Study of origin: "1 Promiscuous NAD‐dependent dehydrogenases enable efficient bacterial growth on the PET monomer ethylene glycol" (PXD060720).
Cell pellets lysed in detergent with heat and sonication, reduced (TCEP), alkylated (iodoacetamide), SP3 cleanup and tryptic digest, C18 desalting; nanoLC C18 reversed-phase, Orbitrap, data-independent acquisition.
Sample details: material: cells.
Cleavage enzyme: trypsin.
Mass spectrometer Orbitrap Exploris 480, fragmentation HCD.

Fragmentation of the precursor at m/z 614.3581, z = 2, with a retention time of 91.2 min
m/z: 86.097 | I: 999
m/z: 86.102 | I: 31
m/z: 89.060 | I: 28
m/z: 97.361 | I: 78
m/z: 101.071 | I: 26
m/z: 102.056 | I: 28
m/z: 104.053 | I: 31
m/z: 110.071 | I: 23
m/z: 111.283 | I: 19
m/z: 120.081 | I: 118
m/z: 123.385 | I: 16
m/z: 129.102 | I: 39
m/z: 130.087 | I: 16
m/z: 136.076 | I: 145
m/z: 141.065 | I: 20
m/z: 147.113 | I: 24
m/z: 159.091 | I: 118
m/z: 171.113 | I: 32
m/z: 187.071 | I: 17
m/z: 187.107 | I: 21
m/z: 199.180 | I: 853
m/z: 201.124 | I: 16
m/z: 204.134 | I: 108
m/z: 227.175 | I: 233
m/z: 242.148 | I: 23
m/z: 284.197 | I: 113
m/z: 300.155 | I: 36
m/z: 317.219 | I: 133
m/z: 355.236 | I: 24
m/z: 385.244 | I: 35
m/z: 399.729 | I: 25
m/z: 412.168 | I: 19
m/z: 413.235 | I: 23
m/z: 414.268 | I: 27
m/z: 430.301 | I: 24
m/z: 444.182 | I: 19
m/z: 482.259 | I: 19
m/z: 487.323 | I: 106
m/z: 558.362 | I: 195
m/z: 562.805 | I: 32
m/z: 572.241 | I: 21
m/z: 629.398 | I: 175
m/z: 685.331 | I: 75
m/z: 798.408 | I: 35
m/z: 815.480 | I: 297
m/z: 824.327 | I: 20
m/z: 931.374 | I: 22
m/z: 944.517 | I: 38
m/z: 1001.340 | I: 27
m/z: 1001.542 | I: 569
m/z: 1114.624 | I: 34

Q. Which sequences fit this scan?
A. LLGEWAAGLLGK
Confidence: confident, 99%
Could also be: -

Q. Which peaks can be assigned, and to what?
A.
- y(1), 147.11
- y(2), 204.13
- y(3), 317.22
- y(4), 430.30
- y(5), 487.32
- y(6), 558.36
- y(7), 629.40
- y(8), 815.48
- y(9), 944.52
- y(10), 1001.54
- y(11), 1114.62
- b(2), 227.18
- b(3), 284.20
- b(4), 413.24
- b(8), 798.41
- y(1)-H2O, 129.10
- y(1)-NH3, 130.09
- y(2)-NH3, 187.11
- y(8)-NH3++, 399.73
- a(2), 199.18
- a(4), 385.24
- int. LG, 171.11
- int. GE, 187.07
- int. AGL, 242.15
- int. LGE, 300.16
- int. AGLL, 355.24
- immonium L/I, 86.10
- immonium E, 102.06
- immonium W, 159.09